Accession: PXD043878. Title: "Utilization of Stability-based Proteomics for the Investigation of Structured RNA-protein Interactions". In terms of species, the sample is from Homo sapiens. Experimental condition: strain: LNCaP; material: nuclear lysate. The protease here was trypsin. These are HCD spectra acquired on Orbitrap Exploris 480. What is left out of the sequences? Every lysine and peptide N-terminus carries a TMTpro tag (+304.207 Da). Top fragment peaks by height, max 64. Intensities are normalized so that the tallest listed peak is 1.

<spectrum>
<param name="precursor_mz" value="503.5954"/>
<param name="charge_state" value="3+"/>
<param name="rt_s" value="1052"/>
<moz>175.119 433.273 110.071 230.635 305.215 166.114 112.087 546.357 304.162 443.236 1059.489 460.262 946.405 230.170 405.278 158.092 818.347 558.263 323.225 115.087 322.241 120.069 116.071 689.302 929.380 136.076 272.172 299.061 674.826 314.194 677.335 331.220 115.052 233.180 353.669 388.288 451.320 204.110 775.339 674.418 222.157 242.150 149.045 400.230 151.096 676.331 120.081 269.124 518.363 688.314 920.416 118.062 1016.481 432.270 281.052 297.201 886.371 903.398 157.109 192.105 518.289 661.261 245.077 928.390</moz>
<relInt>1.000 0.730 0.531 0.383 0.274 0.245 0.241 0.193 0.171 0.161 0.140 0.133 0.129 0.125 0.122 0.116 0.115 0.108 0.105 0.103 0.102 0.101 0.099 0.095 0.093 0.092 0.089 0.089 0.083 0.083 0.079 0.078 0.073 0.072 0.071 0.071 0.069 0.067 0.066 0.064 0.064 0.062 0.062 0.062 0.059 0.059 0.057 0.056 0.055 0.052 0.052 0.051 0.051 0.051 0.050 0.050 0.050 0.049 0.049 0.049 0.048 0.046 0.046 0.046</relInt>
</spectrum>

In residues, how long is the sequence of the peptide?
Its length is 9 residues.

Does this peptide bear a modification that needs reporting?
Negative.

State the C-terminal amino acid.
Arginine (R)

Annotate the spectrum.
  175.12 y1
  331.22 y2
  166.11 y2^2
  460.26 y3
  230.64 y3^2
  353.67 y5^2
  433.27 b1
  546.36 b2
  674.42 b3
  157.11 y1-H2O
  158.09 y1-NH3
  314.19 y2-NH3
  443.24 y3-NH3
  558.26 y4-NH3
  688.31 y5-H2O
  689.30 y5-NH3
  818.35 y6-NH3
  946.41 y7-NH3
  1059.49 y8-NH3
  405.28 a1
  518.36 a2
  242.15 internal LQ
  245.08 internal DE
  112.09 imm R-NH3
  305.22 whole tag

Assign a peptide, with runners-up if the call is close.
QLQEMDERR
Confidence in the match: confident, 99%

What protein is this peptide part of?
Formin-binding protein 1-like (FNBP1L, Q5T0N5), residues 214 to 222.

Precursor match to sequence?
The m/z should be 503.5985 in theory, so the error is -6.2 ppm.

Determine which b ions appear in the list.
b1, b2 and b3.